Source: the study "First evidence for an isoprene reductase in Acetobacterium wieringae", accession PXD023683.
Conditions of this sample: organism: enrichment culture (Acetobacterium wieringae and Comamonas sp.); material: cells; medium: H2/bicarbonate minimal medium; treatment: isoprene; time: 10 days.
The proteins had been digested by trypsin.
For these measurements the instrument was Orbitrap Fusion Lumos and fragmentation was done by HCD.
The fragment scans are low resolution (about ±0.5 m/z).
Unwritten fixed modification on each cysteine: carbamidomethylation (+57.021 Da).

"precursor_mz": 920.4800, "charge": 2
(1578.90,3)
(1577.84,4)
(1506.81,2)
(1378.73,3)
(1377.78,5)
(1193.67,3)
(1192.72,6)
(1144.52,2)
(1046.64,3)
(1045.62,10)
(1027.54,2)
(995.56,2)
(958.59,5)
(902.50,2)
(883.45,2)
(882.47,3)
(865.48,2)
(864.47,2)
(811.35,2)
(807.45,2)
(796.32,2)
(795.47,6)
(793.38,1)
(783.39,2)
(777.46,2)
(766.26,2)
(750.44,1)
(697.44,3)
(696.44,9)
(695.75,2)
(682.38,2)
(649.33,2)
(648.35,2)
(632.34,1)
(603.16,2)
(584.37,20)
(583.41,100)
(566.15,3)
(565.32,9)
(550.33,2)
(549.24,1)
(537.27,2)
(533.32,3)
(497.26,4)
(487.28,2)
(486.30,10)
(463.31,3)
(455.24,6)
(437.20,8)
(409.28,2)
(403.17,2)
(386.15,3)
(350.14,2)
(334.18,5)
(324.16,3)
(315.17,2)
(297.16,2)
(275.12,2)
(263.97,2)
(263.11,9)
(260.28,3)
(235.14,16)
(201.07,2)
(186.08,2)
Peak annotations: 260.28 [y2 +IK]; 486.30 [y4 +PE]; 583.41 [y5 +P]; 696.44 [y6 +I]; 958.59 [y8 +YV]; 1045.62 [y9 +S]; 1192.72 [y10 +F]; 1377.78 [y12 +GQ]; 1506.81 [y13 +E]; 1577.84 [y14 +A]; 263.11 [b2 +YV]; 334.18 [b3 +A]; 463.31 [b4 +E]; 648.35 [b6 +GQ]; 882.47 [b8 +FS]; 1144.52 [b10 +YV]; 565.32 [y5-18]; 864.47 [b8-18]; 865.48 [b8-17]; 235.14 [a2]; 487.28 [y4 M+1]; 566.15 [y5-18 M+1]; 584.37 [y5 M+1]; 697.44 [y6 M+1]; 883.45 [b8 M+1]; 1046.64 [y9 M+1]; 1193.67 [y10 M+1]; 1378.73 [y12 M+1]; 1578.90 [y14 M+1]
Matches: {"YVAEGQFSYVIPPEIK": 0.99}
Elemental formula: C88H130N18O25
Theoretical neutral mass: 1838.9455 Da
Mass error: -0.0 ppm
Bond coverage: 10 of 15
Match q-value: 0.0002
Neutral mass: 1838.945 Da
Order not shown by the fragments: Y1-V2, G5-Q6, Y9-V10, P13-E14, I15-K16